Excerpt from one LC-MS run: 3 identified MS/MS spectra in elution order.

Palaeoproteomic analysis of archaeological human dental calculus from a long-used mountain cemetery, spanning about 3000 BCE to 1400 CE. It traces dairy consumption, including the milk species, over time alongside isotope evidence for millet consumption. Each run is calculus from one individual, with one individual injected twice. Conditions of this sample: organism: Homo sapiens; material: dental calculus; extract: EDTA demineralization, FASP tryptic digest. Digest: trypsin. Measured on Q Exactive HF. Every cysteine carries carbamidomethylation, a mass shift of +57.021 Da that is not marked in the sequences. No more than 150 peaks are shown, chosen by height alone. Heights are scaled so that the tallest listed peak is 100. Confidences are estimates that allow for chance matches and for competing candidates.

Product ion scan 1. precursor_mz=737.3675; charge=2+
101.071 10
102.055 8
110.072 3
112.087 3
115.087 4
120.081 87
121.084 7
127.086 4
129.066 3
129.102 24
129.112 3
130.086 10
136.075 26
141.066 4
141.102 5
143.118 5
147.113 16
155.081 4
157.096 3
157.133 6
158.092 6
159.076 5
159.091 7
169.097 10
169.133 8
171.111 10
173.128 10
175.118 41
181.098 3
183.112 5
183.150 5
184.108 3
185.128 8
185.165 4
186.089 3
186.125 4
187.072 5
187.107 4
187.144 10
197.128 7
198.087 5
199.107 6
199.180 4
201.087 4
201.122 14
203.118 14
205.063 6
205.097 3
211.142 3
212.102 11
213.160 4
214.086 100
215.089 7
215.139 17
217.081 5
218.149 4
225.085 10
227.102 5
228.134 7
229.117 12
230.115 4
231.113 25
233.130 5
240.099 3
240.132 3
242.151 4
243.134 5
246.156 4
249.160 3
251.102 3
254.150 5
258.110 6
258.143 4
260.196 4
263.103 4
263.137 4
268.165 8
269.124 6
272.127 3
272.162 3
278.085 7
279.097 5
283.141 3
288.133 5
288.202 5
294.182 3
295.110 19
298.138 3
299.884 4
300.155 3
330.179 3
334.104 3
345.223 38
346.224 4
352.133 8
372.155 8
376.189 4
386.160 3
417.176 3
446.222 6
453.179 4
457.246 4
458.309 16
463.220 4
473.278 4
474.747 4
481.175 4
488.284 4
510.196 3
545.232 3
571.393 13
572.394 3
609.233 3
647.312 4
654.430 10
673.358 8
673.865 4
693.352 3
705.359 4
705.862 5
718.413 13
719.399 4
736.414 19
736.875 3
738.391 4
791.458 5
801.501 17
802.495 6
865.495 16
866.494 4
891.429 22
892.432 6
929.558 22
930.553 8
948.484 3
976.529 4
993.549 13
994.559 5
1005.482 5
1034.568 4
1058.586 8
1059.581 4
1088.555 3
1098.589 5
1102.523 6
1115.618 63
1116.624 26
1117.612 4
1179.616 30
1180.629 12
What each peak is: 101.071 Imm-Q, 102.055 Imm-E, 112.087 Imm-R-NH3, 120.081 Imm-F, 121.084 Imm-F 13C, 129.112 Imm-R, 158.092 y1-NH3, 175.118 y1, 231.113 b2-CH4SO, 288.133 b3-CH4SO, 288.202 y2, 295.110 b2, 334.104 int(M[+15.9949]GE), 345.223 y3, 346.224 y3 13C, 352.133 b3, 417.176 b4-CH4SO, 453.179 a4, 458.309 y4, 481.175 b4, 545.232 b5-CH4SO, 571.393 y5, 572.394 y5 13C, 609.233 b5, 654.430 y6-CH4SO, 801.501 y7-CH4SO, 865.495 y7, 866.494 y7 13C, 929.558 y8-CH4SO, 930.553 y8-CH4SO 13C, 976.529 y8-NH3, 993.549 y8, 994.559 y8 13C, 1115.618 y10-CH4SO, 1116.624 y10-CH4SO 13C, 1179.616 y10, 1180.629 y10 13C
Candidates:
#1 FM[+15.9949]GEQFM[+15.9949]LIGIR: high, 99%
Formula: C66H104N16O18S2
Precursor mass error: +3.3 ppm
Explained intensity: 41%
Measured neutral mass: 1472.720 Da

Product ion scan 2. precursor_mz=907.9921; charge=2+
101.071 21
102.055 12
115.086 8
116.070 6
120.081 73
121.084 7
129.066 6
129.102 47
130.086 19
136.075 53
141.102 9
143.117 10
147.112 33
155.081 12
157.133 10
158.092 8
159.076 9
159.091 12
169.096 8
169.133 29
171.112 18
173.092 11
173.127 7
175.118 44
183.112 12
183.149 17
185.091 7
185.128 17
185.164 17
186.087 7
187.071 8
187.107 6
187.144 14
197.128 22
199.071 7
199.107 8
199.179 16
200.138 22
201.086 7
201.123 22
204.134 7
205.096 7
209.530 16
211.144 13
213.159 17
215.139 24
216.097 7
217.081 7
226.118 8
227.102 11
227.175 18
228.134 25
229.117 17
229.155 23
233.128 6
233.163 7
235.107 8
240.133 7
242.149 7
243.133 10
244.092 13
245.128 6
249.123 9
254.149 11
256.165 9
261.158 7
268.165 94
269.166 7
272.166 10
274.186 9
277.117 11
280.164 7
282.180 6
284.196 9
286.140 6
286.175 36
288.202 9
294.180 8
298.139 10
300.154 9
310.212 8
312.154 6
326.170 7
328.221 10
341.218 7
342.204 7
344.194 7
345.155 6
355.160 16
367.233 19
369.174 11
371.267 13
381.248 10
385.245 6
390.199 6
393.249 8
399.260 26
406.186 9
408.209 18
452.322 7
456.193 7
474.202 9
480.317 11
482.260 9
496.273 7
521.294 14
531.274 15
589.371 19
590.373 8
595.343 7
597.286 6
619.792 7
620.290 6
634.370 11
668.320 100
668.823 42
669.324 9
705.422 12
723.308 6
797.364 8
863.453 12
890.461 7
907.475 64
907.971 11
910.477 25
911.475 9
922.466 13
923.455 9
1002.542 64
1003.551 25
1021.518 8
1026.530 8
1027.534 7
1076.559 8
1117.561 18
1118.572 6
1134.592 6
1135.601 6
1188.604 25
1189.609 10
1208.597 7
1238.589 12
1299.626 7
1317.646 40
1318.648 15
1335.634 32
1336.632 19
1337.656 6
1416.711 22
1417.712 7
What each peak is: 102.055 Imm-E, 129.102 y1-H2O, 130.086 y1-NH3, 147.112 y1, 155.081 b2-H2O, 173.092 b2, 268.165 b3-H2O, 269.166 b3-H2O 13C, 286.175 b3, 298.139 int(PAE), 300.154 int(VEA), 310.212 int(TLL-H2O), 328.221 int(TLL), 342.204 int(LVE), 355.160 int(ADPA), 369.174 int(PAEA), 371.267 a4, 381.248 b4-H2O, 385.245 int(ALLS), 390.199 y4-H2O, 399.260 b4, 408.209 y4, 480.317 b5-H2O, 482.260 int(PAEAL), 521.294 y5, 595.343 int(PAEALL), 634.370 y6, 705.422 y7, 863.453 y17-H2O++, 910.477 b9, 911.475 b9 13C, 1002.542 y10, 1003.551 y10 13C, 1117.561 y11, 1118.572 y11 13C, 1188.604 y12, 1189.609 y12 13C, 1299.626 y13-H2O, 1317.646 y13, 1318.648 y13 13C, 1416.711 y14, 1417.712 y14 13C
Candidates:
#1 ATLLVEADPAEALLSSSK: high, 99%
Formula: C79H135N19O29
Precursor mass error: +1.3 ppm
Explained intensity: 34%
Measured neutral mass: 1813.970 Da

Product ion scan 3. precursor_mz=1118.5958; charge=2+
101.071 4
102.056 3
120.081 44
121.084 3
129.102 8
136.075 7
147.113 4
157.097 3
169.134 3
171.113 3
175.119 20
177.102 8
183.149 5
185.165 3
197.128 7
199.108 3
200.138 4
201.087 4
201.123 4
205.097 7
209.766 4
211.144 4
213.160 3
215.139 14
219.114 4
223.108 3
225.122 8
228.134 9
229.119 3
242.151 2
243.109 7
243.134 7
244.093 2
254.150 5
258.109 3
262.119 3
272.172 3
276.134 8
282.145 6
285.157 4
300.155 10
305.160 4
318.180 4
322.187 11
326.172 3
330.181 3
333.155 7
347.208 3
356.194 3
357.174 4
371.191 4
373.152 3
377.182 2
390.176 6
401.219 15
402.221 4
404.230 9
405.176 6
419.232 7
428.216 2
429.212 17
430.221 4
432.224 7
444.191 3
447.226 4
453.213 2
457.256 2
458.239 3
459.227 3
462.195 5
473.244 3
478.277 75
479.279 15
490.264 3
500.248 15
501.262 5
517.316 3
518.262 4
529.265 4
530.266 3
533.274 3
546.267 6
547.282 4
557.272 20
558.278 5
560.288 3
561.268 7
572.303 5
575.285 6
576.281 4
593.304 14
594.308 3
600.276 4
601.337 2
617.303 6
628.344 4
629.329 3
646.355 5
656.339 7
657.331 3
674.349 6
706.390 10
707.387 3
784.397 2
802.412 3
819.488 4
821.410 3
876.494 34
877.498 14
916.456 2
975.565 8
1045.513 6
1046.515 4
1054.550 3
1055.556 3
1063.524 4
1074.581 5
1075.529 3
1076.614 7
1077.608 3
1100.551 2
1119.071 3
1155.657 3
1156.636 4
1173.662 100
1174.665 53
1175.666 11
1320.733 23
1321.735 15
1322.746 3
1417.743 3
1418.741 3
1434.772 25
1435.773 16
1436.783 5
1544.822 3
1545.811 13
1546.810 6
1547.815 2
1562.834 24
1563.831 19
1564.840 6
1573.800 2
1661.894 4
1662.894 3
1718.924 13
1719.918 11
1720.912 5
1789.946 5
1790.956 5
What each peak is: 101.071 Imm-Q, 102.056 a1, 120.081 Imm-F, 121.084 Imm-F 13C, 129.102 int(GV-CO), 157.097 int(GV), 171.113 int(IG), 175.119 y1, 177.102 int(GF-CO), 199.108 int(PT), 200.138 int(VQ-CO), 201.123 int(TV), 205.097 int(GF), 215.139 a2, 219.114 int(FA), 225.122 b2-H2O, 228.134 int(VQ), 229.119 int(ID), 243.109 int(QN), 243.134 b2, 262.119 int(NF), 276.134 int(GFA), 282.145 b3-H2O, 285.157 int(GVQ), 300.155 b3, 305.160 y2-NH3, 318.180 int(IGF), 322.187 y2, 333.155 int(GFAG), 356.194 int(AGVQ), 390.176 int(QNF), 404.230 y3-NH3, 419.232 a4, 429.212 b4-H2O, 447.226 b4, 478.277 y4, 479.279 y4 13C, 490.264 a5, 500.248 b5-H2O, 518.262 b5, 557.272 b6-H2O, 558.278 b6-H2O 13C, 575.285 b6, 576.281 y5-NH3, 593.304 y5, 594.308 y5 13C, 646.355 a7, 656.339 b7-H2O, 674.349 b7, 706.390 y6, 707.387 y6 13C, 784.397 b8-H2O, 802.412 b8, 876.494 y8, 877.498 y8 13C, 916.456 b9, 975.565 y9, 1045.513 b10-H2O, 1046.515 b10-H2O 13C, 1063.524 b10, 1076.614 y10, 1077.608 y10 13C, 1155.657 y11-H2O, 1156.636 y11-NH3, 1173.662 y11, 1174.665 y11 13C, 1175.666 y11 13C2, 1320.733 y12, 1321.735 y12 13C, 1322.746 y12 13C2, 1417.743 y13-NH3, 1418.741 y13-NH3 13C, 1434.772 y13, 1435.773 y13 13C, 1436.783 y13 13C2, 1544.822 y14-H2O, 1545.811 y14-NH3, 1546.810 y14-NH3 13C, 1547.815 y14-NH3 13C2, 1562.834 y14, 1563.831 y14 13C, 1564.840 y14 13C2, 1661.894 y15, 1662.894 y15 13C, 1718.924 y16, 1719.918 y16 13C, 1720.912 y16 13C2, 1789.946 y17, 1790.956 y17 13C
Candidates:
#1 EIGFAGVQNFPTVGLIDGVFR: high, 99%
Formula: C104H158N26O29
Precursor mass error: +3.7 ppm
Explained intensity: 80%
Measured neutral mass: 2235.177 Da